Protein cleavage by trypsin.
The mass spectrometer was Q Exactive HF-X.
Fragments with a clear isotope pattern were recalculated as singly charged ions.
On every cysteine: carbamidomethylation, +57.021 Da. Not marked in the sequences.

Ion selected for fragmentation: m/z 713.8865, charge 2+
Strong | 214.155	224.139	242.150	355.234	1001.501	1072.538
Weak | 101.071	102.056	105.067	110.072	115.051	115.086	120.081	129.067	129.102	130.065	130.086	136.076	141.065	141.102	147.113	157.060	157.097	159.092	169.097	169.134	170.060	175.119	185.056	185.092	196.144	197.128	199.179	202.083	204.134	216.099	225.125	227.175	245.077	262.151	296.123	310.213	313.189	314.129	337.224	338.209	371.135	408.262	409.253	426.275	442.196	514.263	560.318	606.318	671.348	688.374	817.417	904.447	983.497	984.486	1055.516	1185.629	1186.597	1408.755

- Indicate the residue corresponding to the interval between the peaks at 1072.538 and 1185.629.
  The match is leucine or isoleucine (L/I): gap 113.091, residue mass 113.084.

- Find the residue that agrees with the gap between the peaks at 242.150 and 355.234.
  They sit 113.084 apart, and that matches leucine or isoleucine (L/I) (residue mass 113.084).

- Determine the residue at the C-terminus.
  Residue: arginine (R).

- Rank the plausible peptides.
  QLIAPSEQGGALSR
Certainty: 99%

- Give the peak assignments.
  - a1, 101.071
- immonium E, 102.056
- GG internal, 115.051
- GA internal, 129.067
- AP-CO internal, 141.102
- PS-CO internal, 157.097
- AP internal, 169.097
- y1, 175.119
- PS internal, 185.092
- LI-CO internal, 199.179
- a2, 214.155
- b2-H2O, 224.139
- b2-NH3, 225.125
- LI internal, 227.175
- b2, 242.150
- y2, 262.151
- b3-H2O, 337.224
- b3-NH3, 338.209
- b3, 355.234
- b4-H2O, 408.262
- b4, 426.275
- PSEQ internal, 442.196
- y6, 560.318
- y7-NH3, 671.348
- y7, 688.374
- y8, 817.417
- y9, 904.447
- y10-H2O, 983.497
- y10, 1001.501
- y11-NH3, 1055.516
- y11, 1072.538
- y12, 1185.629

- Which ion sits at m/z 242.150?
  The peak at m/z 242.150 is the ion b2, which here means the first 2 residues (QL), charge 1+.